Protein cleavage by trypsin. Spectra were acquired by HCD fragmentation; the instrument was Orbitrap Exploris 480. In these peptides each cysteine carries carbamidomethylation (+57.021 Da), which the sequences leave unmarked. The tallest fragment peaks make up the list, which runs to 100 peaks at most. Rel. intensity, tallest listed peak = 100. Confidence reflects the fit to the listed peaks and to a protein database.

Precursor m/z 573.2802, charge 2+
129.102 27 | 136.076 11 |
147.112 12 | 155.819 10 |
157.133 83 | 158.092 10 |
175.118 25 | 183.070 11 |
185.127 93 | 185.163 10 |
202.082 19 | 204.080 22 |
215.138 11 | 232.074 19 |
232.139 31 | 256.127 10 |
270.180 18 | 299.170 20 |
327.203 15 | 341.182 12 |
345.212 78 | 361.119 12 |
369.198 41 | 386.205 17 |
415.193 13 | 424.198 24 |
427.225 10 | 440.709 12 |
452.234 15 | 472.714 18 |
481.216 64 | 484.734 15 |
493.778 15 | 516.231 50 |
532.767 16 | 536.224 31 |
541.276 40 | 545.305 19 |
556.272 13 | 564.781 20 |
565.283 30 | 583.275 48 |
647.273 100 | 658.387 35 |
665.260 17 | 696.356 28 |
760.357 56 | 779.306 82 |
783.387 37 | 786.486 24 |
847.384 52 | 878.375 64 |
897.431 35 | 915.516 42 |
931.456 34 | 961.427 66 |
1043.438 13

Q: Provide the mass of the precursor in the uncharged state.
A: Subtract 1.00728 from the m/z and multiply the result by 2: 1144.546 Da.

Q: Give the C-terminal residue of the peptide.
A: R = arginine.

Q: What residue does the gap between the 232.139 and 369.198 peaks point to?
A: The spacing comes out at 137.059. That corresponds to histidine (H), residue mass 137.059.

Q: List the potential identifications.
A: LANSLMM[Oxidation]HGR
How sure: good, 95%

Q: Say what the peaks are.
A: 647.273 (y(5)+), 185.127 (b(2)+), 157.133 (a(2)+), 961.427 (y(8)+), 481.216 (y(8)++), 760.357 (y(6)+), 847.384 (y(7)+), 516.231 (y(4)+), 583.275 (y(5)-CH4SO+), 369.198 (y(3)+), 541.276 (p-CH4SO++), 783.387 (y(7)-CH4SO+), 897.431 (y(8)-CH4SO+), 232.139 (y(2)+), 696.356 (y(6)-CH4SO+), 175.118 (y(1)+), 424.198 (y(7)++), 299.170 (b(3)+), 202.082 (internal NS), 386.205 (b(4)+), 452.234 (y(4)-CH4SO+), 415.193 (y(7)-H2O++), 158.092 (y(1)-NH3+)

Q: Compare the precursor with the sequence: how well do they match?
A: The theoretical m/z is 573.2813, which gives an error of -2.0 ppm.

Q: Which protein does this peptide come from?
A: Small ribosomal subunit protein uS7 (rps-5, P49041), residues 78 to 87.

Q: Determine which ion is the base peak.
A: m/z 647.273 is due to y(5)+, that is, the last 5 residues (MMHGR), charge 1+.

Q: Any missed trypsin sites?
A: None.